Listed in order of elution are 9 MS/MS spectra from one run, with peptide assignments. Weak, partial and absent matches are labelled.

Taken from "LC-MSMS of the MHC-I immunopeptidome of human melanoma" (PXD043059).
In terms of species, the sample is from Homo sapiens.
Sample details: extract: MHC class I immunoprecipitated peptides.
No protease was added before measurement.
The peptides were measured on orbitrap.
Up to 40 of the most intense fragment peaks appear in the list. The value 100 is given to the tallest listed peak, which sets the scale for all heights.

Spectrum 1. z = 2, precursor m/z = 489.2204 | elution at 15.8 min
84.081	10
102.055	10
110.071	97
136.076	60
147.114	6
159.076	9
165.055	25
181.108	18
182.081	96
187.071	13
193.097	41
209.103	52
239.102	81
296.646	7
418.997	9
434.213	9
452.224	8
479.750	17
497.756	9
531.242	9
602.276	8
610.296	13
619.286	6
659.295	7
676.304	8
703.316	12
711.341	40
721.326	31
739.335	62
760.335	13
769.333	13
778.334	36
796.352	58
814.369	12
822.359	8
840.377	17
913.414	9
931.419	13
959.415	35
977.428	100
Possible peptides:
1) HAKDTGEGY | firm
Fragment matches: 977.428: p | 110.071: Imm-H | 182.081: y1 | 239.102: y2 | 739.335: b7 | 136.076: Imm-Y | 796.352: b8 | 209.103: b2 | 711.341: a7 | 721.326: b7-18 | 181.108: a2 | 840.377: y8 | 187.071: int. GE | 610.296: b6 | 769.333: y7 | 102.055: Imm-E | 84.081: Imm-K-17 | 434.213: b4-18 | 159.076: int. TG | 452.224: b4 | 822.359: y8-18 | 296.646: b6-18^2+

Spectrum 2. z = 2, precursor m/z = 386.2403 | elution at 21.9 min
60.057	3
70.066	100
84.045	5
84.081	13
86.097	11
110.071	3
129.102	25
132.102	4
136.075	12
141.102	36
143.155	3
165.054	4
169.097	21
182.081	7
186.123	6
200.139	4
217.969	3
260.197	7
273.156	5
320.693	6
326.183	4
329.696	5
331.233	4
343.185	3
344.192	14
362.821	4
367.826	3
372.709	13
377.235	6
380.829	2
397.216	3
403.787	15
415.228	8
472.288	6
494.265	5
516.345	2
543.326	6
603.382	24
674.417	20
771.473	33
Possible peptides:
1) PASGKAKL | firm
Fragment matches: 70.066: Imm-P | 141.102: a2 | 771.473: p | 603.382: y6 | 169.097: b2 | 674.417: y7 | 344.192: int. ASGK | 84.081: Imm-K-17 | 86.097: Imm-L/I | 260.197: y2 | 186.123: int. GK | 377.235: p-18^2+ | 320.693: b7^2+ | 273.156: int. SGK | 132.102: y1 | 331.233: y3 | 200.139: int. KA | 516.345: y5

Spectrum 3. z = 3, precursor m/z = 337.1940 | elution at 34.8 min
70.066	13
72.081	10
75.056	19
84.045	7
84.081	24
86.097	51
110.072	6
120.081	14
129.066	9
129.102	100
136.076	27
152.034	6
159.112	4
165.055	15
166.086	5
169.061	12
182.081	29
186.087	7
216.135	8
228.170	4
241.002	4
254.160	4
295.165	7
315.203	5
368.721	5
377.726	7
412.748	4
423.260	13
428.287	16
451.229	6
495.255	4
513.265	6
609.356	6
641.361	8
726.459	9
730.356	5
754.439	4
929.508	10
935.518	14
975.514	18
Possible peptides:
1) GQSKSVKIY | firm
Fragment matches: 86.097: Imm-L/I | 182.081: y1 | 136.076: Imm-Y | 84.081: Imm-K-17 | 428.287: int. SVKI | 935.518: y8-17 | 423.260: y3 | 169.061: b2-17 | 72.081: Imm-V | 186.087: b2 | 84.045: Imm-Q-17 | 295.165: y2 | 609.356: y5 | 315.203: int. KSV | 412.748: y7^2+

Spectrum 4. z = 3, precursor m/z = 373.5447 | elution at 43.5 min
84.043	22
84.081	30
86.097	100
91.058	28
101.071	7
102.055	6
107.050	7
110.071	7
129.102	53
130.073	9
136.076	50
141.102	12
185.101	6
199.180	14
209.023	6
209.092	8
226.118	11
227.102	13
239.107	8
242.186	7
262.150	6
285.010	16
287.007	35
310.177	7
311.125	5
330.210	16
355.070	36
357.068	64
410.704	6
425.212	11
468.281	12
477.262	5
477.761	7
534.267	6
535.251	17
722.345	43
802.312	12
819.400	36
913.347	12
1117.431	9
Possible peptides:
1) KLPEVQNKY | good
Fragment matches: 86.097: Imm-L/I | 136.076: Imm-Y | 84.081: Imm-K-17 | 84.043: Imm-E-18 | 535.251: y4-17 | 468.281: b4 | 242.186: b2 | 310.177: y2 | 101.071: Imm-Q | 102.055: Imm-E | 534.267: y4-18

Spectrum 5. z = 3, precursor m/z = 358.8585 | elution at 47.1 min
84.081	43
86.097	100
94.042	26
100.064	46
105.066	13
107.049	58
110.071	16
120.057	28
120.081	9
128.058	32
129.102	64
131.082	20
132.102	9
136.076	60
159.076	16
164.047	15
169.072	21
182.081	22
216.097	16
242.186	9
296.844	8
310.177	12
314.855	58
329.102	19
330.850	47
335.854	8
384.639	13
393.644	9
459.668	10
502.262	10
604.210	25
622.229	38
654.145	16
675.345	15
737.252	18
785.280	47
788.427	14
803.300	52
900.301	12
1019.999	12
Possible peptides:
1) ASQLKLDHY | firm
Fragment matches: 86.097: Imm-L/I | 136.076: Imm-Y | 84.081: Imm-K-17 | 182.081: y1 | 131.082: a2 | 159.076: b2 | 110.071: Imm-H | 675.345: y5 | 788.427: y6 | 502.262: y8^2+

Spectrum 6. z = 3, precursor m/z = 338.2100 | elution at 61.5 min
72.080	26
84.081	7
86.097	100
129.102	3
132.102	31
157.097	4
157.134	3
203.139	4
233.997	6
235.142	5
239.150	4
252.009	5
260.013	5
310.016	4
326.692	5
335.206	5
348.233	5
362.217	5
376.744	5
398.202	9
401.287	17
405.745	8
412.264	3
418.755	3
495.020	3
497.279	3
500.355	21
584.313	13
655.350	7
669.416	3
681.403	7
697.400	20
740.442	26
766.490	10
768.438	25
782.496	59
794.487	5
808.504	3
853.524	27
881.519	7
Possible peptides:
1) VGAREAILAL | fair
2) SPKRDLIAL | speculative
Fragment matches (best match): 86.097: Imm-L/I | 132.102: y1 | 853.524: a9 | 72.080: Imm-V | 697.400: b7 | 584.313: b6 | 405.745: b8^2+ | 881.519: b9 | 203.139: y2 | 157.097: b2 | 129.102: a2

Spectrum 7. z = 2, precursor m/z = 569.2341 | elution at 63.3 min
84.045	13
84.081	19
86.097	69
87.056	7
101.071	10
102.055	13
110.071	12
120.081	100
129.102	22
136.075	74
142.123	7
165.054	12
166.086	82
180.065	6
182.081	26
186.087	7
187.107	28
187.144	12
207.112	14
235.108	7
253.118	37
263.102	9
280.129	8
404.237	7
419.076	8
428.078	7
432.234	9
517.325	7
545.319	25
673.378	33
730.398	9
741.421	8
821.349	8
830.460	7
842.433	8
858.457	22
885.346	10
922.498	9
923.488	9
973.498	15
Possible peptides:
1) KMFM(ox)DSESF | tentative
2) KM(ox)FMDSESF | tentative
Fragment matches (best match): 120.081: Imm-F | 166.086: y1 | 253.118: y2 | 84.081: Imm-K-17 | 84.045: Imm-E-18 | 102.055: Imm-E | 885.346: b7 | 821.349: b7-64 | 235.108: y2-18
Looks chimeric with: RQFLQGQNF/2 at m/z 569.29, with 280.129: y2 | 432.234: b3 | 545.319: b4 | 673.378: b5 | 730.398: b6 | 858.457: b7

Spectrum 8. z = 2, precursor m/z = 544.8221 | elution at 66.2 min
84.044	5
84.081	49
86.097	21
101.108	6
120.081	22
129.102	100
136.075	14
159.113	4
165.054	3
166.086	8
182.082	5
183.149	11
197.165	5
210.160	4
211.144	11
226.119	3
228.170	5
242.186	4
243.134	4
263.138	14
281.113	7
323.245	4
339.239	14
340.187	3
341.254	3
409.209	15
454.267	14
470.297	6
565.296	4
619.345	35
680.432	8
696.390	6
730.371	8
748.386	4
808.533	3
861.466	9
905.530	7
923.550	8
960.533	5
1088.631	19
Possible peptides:
1) KVIEPLKDF | firm
Fragment matches: 84.081: Imm-K-17 | 619.345: y5 | 120.081: Imm-F | 86.097: Imm-L/I | 1088.631: p | 409.209: y3 | 339.239: int. PLK | 454.267: int. PLKD | 211.144: b2-17 | 861.466: y7 | 923.550: b8 | 166.086: y1 | 680.432: b6 | 730.371: y6-18 | 281.113: y2 | 470.297: b4 | 101.108: a1 | 228.170: b2 | 960.533: y8 | 84.044: Imm-E-18 | 242.186: int. LK | 243.134: int. IE | 748.386: y6 | 323.245: b3-18 | 210.160: b2-18 | 340.187: int. IEP | 341.254: b3 | 808.533: b7

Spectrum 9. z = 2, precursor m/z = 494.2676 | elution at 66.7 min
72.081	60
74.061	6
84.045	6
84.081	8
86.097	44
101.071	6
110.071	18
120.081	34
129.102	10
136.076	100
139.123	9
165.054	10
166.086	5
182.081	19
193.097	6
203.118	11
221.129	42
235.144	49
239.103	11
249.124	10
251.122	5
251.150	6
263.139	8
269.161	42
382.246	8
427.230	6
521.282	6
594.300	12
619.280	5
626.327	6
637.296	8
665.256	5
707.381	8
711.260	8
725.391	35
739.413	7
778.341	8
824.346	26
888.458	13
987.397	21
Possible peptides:
1) VYGNTALHI | firm
Fragment matches: 136.076: Imm-Y | 72.081: Imm-V | 235.144: a2 | 86.097: Imm-L/I | 269.161: y2 | 725.391: y7 | 110.071: Imm-H | 888.458: y8 | 382.246: y3 | 263.139: b2 | 707.381: y7-18 | 251.150: y2-18 | 74.061: Imm-T